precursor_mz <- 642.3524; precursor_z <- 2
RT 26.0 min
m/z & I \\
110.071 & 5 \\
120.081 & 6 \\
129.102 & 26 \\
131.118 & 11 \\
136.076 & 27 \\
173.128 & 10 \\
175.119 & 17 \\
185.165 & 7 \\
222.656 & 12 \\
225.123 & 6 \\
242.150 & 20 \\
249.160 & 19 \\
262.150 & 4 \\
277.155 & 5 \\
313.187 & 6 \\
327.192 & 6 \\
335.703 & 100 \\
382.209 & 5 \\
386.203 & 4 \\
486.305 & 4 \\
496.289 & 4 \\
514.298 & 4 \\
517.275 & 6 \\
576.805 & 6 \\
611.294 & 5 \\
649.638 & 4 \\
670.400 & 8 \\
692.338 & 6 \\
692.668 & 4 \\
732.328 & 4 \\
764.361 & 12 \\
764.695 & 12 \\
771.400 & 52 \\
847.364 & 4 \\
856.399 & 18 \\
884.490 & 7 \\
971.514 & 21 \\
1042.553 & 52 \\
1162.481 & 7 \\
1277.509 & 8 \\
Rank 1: LQASLPQELER
Estimated probability: 0.99
Alternative assignments: none found
Intensity explained: 36%; Source protein: Uncharacterized protein (Amuc_0919, B2UQL6); Position in protein: 187-197; Protein's organism: Akkermansia muciniphila; Observed mass: 1282.690 Da; Order not shown by the fragments: L1-Q2, P6-E10
Explained peaks: 771.400 is y6, 1042.553 is y9, 971.514 is y8, 242.150 is b2, 175.119 is y1, 884.490 is y7, 225.123 is b2-NH3, 313.187 is b3, 576.805 is y10-H2O(2+), 382.209 is b4-H2O, 386.203 is y6(2+)

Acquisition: The sample comes from Akkermansia muciniphila ATCC BAA-835. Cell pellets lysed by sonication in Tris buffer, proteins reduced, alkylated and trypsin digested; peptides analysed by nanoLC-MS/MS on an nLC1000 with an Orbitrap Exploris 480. Sample conditions: strain: MucT (ATCC BAA-835); material: cells; medium: basal medium; treatment: vehicle control; time: 21 h. The peptides come from proteins digested with trypsin. Run on Orbitrap Exploris 480, fragmented with HCD.